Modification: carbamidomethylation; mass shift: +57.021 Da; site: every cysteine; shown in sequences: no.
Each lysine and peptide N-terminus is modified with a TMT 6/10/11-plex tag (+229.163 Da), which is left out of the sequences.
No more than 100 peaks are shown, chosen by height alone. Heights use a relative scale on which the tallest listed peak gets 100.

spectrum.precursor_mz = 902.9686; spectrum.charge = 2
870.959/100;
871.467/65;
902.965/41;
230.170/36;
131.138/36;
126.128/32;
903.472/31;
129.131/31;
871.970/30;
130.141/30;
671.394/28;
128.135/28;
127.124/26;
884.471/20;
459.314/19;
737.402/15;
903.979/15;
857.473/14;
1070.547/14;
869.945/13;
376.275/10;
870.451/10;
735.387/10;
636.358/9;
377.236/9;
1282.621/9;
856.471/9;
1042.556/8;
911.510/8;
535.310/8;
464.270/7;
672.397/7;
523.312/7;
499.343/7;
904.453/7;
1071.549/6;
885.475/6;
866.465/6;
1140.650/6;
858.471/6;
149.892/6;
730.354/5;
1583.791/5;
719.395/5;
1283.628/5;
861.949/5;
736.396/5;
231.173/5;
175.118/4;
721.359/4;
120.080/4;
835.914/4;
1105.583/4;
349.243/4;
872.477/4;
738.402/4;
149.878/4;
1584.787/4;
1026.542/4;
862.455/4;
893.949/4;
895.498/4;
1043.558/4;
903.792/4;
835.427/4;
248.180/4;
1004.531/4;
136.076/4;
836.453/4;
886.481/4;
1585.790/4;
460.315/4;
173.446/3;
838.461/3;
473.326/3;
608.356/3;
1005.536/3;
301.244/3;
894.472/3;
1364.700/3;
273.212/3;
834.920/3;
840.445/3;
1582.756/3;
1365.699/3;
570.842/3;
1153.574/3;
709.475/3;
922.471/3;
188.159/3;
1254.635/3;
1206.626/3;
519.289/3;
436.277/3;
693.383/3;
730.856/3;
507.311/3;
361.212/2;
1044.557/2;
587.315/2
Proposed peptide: FSATTFWPDM(ox)K
Reliability: confident
Formula: C79[13C]8H127N15[15N]2O22S | Share of listed intensity explained: 61% | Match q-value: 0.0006 | Measured neutral mass: 1803.923 Da
Ions assigned:
120.08 → imm F
126.13 → reporter ion
127.12 → reporter ion
128.14 → reporter ion
129.13 → reporter ion
130.14 → reporter ion
131.14 → reporter ion
230.17 → intact tag
231.17 → intact tag M+1
349.24 → a1+
376.28 → y1+
377.24 → b1+
436.28 → a2+
459.31 → y2-CH4SO+
460.32 → y2-CH4SO+ M+1
464.27 → b2+
507.31 → a3+
523.31 → y2+
535.31 → b3+
608.36 → a4+
636.36 → b4+
671.39 → y4-CH4SO+
672.40 → y4-CH4SO+ M+1
719.40 → b5-H2O+
735.39 → y4+
736.40 → y4+ M+1
737.40 → b5+
738.40 → b5+ M+1
856.47 → a6+
857.47 → y5-CH4SO+
858.47 → y5-CH4SO+ M+1
866.47 → b6-H2O+
884.47 → b6+
885.48 → b6+ M+1
886.48 → b6+ M+2
893.95 → precursor-H2O++
894.47 → precursor-NH3++
902.97 → precursor++
903.47 → precursor++ M+1
903.98 → precursor++ M+2
1042.56 → a7+
1043.56 → a7+ M+1
1044.56 → a7+ M+2
1070.55 → b7+
1071.55 → b7+ M+1
1105.58 → y7-CH4SO+
1206.63 → y8-CH4SO+
1254.64 → a9+
1282.62 → b9+
1283.63 → b9+ M+1
1364.70 → y10-CH4SO+
1365.70 → y10-CH4SO+ M+1

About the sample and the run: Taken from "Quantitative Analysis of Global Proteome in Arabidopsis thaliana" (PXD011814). Taxon: Arabidopsis thaliana. Experimental condition: material: seedling. Proteins were digested with trypsin. Spectra were recorded on Q Exactive using HCD fragmentation.